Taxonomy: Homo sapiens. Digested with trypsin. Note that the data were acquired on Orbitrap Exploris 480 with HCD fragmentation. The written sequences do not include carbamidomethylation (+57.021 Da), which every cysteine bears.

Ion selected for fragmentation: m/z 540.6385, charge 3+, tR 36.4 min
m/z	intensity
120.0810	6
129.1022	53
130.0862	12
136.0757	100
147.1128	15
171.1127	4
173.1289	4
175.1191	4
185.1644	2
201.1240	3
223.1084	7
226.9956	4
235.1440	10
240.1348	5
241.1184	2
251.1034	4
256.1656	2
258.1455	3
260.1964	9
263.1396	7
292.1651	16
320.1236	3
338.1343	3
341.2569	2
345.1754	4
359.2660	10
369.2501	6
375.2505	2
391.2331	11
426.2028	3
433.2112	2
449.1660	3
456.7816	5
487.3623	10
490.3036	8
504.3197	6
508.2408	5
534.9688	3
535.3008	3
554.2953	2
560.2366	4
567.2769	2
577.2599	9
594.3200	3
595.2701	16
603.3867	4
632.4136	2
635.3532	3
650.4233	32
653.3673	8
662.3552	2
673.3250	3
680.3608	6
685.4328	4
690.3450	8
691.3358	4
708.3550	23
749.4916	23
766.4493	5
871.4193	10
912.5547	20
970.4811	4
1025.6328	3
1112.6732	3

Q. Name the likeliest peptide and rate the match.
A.
1. KESYSIYVYKVLK, 99%

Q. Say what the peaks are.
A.
147.11,y1+
260.20,y2+
359.27,y3+
487.36,y4+
650.42,y5+
749.49,y6+
375.25,y6++
912.55,y7+
456.78,y7++
1025.63,y8+
1112.67,y9+
258.15,b2+
345.18,b3+
508.24,b4+
595.27,b5+
708.36,b6+
871.42,b7+
970.48,b8+
567.28,b9++
129.10,y1-H2O+
130.09,y1-NH3+
341.26,y3-H2O+
240.13,b2-H2O+
241.12,b2-NH3+
577.26,b5-H2O+
690.35,b6-H2O+
691.34,b6-NH3+
680.36,a6+
534.97,parent-NH3+++
173.13,int(SI-CO)
201.12,int(SI)
223.11,int(SY-CO)
235.14,int(YV-CO)
251.10,int(SY)
263.14,int(YV)
292.17,int(YK)
320.12,int(SYS-H2O)
338.13,int(SYS)
391.23,int(VYK)
426.20,int(YVY)
490.30,int(VYKV)
504.32,int(YKVL)
554.30,int(YVYK)
136.08,imm(Y)
535.30,parent-NH3+++ iso1